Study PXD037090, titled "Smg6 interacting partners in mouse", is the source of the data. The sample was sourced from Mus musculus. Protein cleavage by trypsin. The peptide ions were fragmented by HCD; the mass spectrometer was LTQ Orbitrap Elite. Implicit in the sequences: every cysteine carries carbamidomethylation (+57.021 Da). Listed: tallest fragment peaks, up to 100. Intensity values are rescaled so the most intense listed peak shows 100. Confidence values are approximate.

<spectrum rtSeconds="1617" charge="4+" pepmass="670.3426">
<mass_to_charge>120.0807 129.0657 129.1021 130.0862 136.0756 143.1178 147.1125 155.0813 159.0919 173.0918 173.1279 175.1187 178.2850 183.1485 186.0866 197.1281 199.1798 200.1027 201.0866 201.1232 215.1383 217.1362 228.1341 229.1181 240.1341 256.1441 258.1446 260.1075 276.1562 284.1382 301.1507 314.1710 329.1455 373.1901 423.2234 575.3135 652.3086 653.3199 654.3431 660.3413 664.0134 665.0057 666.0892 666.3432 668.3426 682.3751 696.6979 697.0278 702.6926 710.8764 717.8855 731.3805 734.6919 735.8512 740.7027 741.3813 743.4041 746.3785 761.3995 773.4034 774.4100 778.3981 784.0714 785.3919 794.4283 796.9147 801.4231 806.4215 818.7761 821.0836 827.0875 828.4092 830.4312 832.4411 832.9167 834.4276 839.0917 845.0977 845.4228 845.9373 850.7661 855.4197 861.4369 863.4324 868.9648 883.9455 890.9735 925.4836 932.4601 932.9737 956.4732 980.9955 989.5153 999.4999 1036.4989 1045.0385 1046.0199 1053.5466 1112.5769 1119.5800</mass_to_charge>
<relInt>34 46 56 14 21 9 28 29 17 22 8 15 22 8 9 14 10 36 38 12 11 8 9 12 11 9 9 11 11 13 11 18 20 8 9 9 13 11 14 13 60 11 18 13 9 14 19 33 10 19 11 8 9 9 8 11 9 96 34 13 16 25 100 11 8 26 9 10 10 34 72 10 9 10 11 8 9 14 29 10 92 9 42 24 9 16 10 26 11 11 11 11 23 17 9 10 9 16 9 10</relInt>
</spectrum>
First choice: GAAELMQQKEATTEQQLRELFEK (almost certain)
Chemical formula: C114H188N32O40S
Calculated mass: 2677.3381 Da
Precursor mass error: +1.2 ppm
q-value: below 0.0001
From protein: Betaine--homocysteine S-methyltransferase 1 (Bhmt, O35490)
Identified fragments:
mz,ion
120.0807,F immonium
129.0657,b2
129.1021,y1-H2O
130.0862,y1-NH3
147.1125,y1
155.0813,int(AT-H2O)
173.0918,int(AT)
200.1027,b3
201.0866,int(AE)
258.1446,y2-H2O
260.1075,int(MQ)
276.1562,y2
301.1507,a4
314.1710,int(AEL)
329.1455,b4
373.1901,int(LMQ)
423.2234,y3
666.0892,precursor-NH3 4+
666.3432,precursor-NH3 4+ isotope
702.6926,y17 3+
710.8764,y11 2+
735.8512,b14-H2O 2+
746.3785,y18 3+
761.3995,y12 2+
784.0714,y19 3+
796.9147,y13 2+
827.0875,y20 3+
850.7661,y21 3+
861.4369,y14 2+
925.4836,y15 2+
980.9955,y16-NH3 2+
989.5153,y16 2+
1045.0385,y17-NH3 2+
1053.5466,y17 2+